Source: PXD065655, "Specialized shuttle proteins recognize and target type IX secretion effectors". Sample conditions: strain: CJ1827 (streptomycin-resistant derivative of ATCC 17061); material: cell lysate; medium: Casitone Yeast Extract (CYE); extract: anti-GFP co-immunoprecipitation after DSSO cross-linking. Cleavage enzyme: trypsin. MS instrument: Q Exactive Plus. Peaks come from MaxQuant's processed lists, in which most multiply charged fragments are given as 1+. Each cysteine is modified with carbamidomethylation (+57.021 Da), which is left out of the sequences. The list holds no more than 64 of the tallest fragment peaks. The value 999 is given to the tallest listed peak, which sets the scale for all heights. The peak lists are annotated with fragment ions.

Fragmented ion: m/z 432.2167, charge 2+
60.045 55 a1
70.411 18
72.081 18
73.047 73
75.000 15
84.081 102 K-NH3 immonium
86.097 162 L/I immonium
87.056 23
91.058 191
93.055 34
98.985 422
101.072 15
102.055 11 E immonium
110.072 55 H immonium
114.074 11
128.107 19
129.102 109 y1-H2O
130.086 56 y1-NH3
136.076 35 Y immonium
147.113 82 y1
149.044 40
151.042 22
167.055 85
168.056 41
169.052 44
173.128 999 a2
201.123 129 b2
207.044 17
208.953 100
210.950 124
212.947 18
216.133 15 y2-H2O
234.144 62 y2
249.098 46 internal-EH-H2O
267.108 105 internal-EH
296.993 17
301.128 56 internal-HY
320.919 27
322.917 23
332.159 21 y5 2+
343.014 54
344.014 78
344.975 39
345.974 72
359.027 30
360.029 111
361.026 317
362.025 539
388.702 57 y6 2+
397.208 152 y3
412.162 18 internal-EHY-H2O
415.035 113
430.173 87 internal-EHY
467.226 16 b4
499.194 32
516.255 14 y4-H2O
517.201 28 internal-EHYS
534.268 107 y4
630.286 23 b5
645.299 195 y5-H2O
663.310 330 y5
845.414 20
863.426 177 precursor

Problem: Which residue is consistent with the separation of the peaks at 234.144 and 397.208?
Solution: The spacing of 163.064 matches tyrosine (Y), whose residue mass is 163.063.

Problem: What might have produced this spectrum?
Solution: SIEHYSK, very high

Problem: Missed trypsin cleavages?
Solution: There are none.